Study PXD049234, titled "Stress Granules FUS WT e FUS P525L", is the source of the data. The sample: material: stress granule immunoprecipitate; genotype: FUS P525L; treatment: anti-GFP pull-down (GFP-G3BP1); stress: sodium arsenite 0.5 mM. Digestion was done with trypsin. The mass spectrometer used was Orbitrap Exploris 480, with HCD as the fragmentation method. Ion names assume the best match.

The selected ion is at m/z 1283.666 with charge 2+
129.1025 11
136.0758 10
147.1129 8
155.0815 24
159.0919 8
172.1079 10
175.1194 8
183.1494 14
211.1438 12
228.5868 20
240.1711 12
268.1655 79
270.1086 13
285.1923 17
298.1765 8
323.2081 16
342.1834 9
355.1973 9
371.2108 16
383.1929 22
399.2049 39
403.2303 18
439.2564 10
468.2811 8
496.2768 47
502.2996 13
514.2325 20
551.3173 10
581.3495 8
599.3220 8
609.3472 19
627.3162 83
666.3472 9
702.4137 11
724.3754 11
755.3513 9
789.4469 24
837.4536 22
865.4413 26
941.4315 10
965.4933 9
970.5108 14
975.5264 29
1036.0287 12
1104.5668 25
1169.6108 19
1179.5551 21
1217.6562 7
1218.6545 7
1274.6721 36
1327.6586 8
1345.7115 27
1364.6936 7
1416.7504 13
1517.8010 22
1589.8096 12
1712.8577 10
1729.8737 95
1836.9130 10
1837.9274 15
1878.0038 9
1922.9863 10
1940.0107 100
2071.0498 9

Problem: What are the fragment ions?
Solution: y1 at 147.1129, y4 at 403.2303, y5 at 502.2996, y7 at 702.4137, y8 at 789.4469, y9 at 975.5264, y10 at 1104.5668, y11 at 1217.6562, y12 at 1274.6721, y13 at 1345.7115, y14 at 1416.7504, y15 at 1517.8010, y17 at 1729.8737, y17++ at 865.4413, y19 at 1940.0107, y19++ at 970.5108, y20 at 2071.0498, y20++ at 1036.0287, y23++ at 1169.6108, b4 at 383.1929, b5 at 496.2768, b6 at 627.3162, b7 at 724.3754, b8 at 837.4536, y1-H2O at 129.1025, y17-NH3 at 1712.8577, y19-NH3 at 1922.9863, a3 at 298.1765, a4 at 355.1973, a5 at 468.2811, a6 at 599.3220, int PG at 155.0815, int PL-CO at 183.1494, int PL at 211.1438, int PGL at 268.1655, int DPG at 270.1086, int LMP at 342.1834, int PGLM at 399.2049, int PGLMPL at 609.3472, imm W at 159.0919, y11 isotope at 1218.6545

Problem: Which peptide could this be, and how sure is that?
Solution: LDPGLMPLPDTAAGLEWSSLVNAAK
P(correct): 99%

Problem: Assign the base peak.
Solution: You are looking at y19 at m/z 1940.0107, which corresponds to the last 19 residues (PLPDTAAGLEWSSLVNAAK), charge 1+.